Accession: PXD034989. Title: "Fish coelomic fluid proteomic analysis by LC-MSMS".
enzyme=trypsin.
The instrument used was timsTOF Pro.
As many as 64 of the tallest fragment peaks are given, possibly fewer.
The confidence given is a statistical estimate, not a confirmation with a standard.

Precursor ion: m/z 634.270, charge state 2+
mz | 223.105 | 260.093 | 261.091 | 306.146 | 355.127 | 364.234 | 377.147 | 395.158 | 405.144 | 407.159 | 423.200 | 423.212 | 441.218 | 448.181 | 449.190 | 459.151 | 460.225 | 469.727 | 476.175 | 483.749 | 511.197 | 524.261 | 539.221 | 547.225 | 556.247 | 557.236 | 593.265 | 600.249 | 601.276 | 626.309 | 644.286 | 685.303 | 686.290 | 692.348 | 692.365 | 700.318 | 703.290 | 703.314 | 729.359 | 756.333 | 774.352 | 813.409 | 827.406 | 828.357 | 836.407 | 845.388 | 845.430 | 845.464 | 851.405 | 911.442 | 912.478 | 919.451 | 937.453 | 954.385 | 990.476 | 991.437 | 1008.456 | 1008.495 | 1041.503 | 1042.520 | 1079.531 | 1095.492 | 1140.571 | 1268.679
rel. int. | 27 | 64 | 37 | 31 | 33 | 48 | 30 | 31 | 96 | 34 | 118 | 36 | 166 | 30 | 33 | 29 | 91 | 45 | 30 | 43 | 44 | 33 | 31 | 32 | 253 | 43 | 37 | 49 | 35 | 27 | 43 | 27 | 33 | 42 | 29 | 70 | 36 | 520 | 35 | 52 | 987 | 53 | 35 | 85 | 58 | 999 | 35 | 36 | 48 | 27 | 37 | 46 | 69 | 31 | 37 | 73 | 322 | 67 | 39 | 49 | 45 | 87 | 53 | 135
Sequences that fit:
* DGSYAAFDHER	0.99
Modified residues: none; Intensity explained: 68%; Bonds covered: 8 of 10; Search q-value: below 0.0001
Annotation: y7 = 845.388, y6 = 774.352, y5 = 703.314, y8 = 1008.456, y4 = 556.247, y3 = 441.218, y7 2+ = 423.200, b4-H2O = 405.144, y9 = 1095.492, y7-NH3 = 828.357, y8-NH3 = 991.437, b3 = 260.093, y6-H2O = 756.333, y3-H2O = 423.212, y5-NH3 = 686.290, b10 2+ = 547.225, internal YAA = 306.146, y4-NH3 = 539.221, b5-H2O = 476.175, y5-H2O = 685.303